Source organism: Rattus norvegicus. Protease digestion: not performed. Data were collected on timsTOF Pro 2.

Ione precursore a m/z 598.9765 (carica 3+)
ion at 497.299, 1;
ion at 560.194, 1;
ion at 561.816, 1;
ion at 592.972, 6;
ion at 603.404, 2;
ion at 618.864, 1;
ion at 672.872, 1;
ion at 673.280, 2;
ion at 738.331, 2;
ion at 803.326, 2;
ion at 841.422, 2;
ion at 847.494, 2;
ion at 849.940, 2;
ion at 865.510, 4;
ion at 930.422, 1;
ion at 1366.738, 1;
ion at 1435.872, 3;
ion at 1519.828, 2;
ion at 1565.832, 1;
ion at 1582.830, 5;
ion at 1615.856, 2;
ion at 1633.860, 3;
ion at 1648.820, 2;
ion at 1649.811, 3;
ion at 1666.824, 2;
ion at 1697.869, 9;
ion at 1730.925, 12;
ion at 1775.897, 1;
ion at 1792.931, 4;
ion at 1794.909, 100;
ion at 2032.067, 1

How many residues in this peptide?
15 residues in total.

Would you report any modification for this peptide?
Yes. To report: oxidation on M3.

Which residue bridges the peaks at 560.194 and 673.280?
They sit 113.086 apart, and that matches leucine or isoleucine (L/I) (residue mass 113.084).

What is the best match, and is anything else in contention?
PDM[Oxidation]AEIEKFDKSKLK (0.99)

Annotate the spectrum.
1794.909 p
1697.869 y14
592.972 p-H2O(3+)
1582.830 y13
865.510 y7
1633.860 y14-CH4SO
1649.811 b14 isotope
1648.820 b14
738.331 b7-CH4SO
673.280 b6
603.404 y5
847.494 y7-H2O
560.194 b5
561.816 y9(2+)
497.299 y8(2+)
1565.832 y13-NH3
930.422 b8